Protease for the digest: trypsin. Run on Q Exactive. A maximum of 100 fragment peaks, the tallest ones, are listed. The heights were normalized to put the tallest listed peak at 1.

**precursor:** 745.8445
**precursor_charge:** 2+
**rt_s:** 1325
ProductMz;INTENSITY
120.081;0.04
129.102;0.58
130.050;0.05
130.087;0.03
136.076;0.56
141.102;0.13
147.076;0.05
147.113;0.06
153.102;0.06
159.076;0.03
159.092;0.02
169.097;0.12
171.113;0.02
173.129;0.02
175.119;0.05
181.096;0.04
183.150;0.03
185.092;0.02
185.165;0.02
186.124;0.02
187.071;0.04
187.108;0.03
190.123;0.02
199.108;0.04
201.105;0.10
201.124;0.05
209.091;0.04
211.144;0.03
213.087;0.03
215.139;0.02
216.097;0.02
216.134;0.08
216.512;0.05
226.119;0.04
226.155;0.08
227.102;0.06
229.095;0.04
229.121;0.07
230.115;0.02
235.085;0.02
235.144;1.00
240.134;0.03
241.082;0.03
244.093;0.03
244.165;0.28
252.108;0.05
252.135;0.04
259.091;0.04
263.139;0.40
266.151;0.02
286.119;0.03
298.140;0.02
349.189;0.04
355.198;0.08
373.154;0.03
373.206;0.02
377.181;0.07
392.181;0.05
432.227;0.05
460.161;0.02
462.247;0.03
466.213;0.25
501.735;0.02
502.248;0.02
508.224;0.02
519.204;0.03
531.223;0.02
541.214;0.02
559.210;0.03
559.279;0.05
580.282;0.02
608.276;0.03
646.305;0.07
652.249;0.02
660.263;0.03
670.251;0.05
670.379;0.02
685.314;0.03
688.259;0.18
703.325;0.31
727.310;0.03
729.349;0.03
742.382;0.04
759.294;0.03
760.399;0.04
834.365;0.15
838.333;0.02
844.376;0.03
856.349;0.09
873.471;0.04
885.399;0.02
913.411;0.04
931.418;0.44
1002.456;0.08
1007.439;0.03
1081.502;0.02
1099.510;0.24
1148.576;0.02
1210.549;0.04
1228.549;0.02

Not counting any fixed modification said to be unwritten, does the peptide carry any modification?
No.

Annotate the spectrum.
y1 +K: 147.113
y2 +P: 244.165
y3 +E: 373.206
y4 +E: 502.248
y6 +SG: 646.305
y7 +G: 703.325
y8 +M: 834.365
y9 +P: 931.418
y9 2+: 466.213
y10 +A: 1002.456
y10 2+: 501.735
y11 +P: 1099.510
y12 +E: 1228.549
b2 +YV: 263.139
b3 +E: 392.181
y1-H2O: 129.102
y1-NH3: 130.087
y2-H2O: 226.155
y3-H2O: 355.198
y7-H2O: 685.314
y9-H2O: 913.411
y11-H2O: 1081.502
y12-H2O: 1210.549
a2: 235.144
PA-CO internal: 141.102
GE-CO internal: 159.076
PA internal: 169.097
GE internal: 187.071
EP-CO internal: 199.108
EP-H2O internal: 209.091
EP internal: 227.102
EE-H2O internal: 241.082
EE internal: 259.091
PAP internal: 266.151
EPA internal: 298.140
PMGS internal: 373.154
Y immonium: 136.076

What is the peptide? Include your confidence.
YVEPAPMGSGEEPK (99%)